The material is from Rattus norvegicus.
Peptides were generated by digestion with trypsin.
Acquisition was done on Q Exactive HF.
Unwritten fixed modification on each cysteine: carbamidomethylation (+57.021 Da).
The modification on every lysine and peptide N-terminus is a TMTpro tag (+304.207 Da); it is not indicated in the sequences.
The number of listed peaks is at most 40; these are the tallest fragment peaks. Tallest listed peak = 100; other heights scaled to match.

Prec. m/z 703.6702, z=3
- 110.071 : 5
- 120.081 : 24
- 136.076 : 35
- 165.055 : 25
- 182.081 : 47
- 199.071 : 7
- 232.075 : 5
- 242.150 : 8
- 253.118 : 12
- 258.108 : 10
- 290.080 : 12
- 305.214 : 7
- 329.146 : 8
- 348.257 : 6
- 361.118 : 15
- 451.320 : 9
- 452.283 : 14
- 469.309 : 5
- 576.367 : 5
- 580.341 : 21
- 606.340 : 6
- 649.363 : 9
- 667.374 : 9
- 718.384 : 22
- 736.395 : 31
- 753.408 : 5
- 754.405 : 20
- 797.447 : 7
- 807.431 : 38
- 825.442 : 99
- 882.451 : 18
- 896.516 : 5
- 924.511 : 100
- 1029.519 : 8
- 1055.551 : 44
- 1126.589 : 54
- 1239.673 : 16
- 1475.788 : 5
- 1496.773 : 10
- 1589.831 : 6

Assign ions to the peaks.
182.081 = y1 +Y | 253.118 = y2 +A | 452.283 = b1 +F | 580.341 = b2 +Q | 667.374 = b3 +S | 754.405 = b4 +S | 825.442 = b5 +A | 924.511 = b6 +V | 1055.551 = b7 +M | 1126.589 = b8 +A | 1239.673 = b9 +L | 1496.773 = b11 +QE | 649.363 = b3-H2O | 736.395 = b4-H2O | 807.431 = b5-H2O | 797.447 = a5 | 896.516 = a6 | 232.075 = internal AC | 242.150 = internal LQ | 258.108 = internal QE | 290.080 = internal CE | 329.146 = internal QEA | 361.118 = internal EAC | 120.081 = imm F | 136.076 = imm Y | 305.214 = tag ion

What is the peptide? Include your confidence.
FQSSAVMALQEACEAY
Estimated confidence: firm

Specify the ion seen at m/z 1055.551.
That's b7 at m/z 1055.551, in other words the first 7 residues (FQSSAVM), charge 1+.

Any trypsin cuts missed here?
No, none.

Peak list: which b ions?
b1, b2, b3, b4, b5, b6, b7, b8, b9 and b11.